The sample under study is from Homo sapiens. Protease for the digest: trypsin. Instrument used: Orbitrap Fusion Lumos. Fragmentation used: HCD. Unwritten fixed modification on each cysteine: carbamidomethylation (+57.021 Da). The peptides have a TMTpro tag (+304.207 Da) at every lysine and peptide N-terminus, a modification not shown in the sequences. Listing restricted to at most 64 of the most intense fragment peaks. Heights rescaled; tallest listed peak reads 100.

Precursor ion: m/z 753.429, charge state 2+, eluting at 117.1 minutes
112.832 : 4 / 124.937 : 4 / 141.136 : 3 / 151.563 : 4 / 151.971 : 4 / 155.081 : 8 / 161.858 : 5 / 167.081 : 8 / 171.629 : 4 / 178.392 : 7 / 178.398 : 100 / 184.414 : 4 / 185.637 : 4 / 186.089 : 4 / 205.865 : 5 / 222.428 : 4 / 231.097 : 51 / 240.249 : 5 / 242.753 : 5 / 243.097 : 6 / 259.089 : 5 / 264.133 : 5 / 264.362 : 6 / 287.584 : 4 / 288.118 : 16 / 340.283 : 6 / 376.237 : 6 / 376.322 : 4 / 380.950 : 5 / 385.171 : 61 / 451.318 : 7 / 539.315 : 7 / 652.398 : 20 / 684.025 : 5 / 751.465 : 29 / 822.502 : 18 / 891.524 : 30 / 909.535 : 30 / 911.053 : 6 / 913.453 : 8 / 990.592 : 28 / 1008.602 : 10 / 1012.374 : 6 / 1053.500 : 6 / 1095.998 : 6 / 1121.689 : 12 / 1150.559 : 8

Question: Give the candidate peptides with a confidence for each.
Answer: SFLVASVLPGPD
Probability: 0.99
Other contenders: none found

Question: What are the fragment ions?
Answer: 231.10 y2, 288.12 y3, 385.17 y4, 539.32 b2, 652.40 b3, 751.47 b4, 822.50 b5, 909.54 b6, 1008.60 b7, 1121.69 b8, 891.52 b6-H2O, 990.59 b7-H2O, 155.08 int. PG

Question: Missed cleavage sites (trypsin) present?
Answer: No missed sites.

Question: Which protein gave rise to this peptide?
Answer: Pogo transposable element with ZNF domain (POGZ, Q7Z3K3), residues 1322 to 1333.

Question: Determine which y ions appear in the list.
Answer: y2, y3 and y4.